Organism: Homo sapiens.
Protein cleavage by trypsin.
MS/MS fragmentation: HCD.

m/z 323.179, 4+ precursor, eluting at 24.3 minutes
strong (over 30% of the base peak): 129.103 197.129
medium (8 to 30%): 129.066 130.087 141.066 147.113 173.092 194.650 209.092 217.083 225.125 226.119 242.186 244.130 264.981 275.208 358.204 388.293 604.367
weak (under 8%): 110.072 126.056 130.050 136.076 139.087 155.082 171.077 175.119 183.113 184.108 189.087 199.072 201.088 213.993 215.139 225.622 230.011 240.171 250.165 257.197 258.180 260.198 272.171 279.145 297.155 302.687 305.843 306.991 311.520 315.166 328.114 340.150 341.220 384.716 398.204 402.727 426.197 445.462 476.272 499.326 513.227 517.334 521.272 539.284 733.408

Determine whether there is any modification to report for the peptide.
None.

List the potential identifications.
ELDKAESEIKK - 99%

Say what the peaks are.
y1-H2O = 129.103, y1-NH3 = 130.087, y1 = 147.113, y3++ = 194.650, a2 = 215.139, b2-H2O = 225.125, y4-H2O++ = 250.165, y2-H2O = 257.197, y2-NH3 = 258.180, y2 = 275.208, y5++ = 302.687, y8+++ = 311.520, internal DKA = 315.166, b3-H2O = 340.150, y6-H2O++ = 358.204, y3 = 388.293, y7++ = 402.727, y4-H2O = 499.326, y4 = 517.334, b5-H2O = 539.284, y5 = 604.367, y6 = 733.408

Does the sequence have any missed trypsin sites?
Missed sites: 2, after K4 and K10.

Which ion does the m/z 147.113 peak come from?
Peak at m/z 147.113, assigned y1: the last residue (K), charge 1+.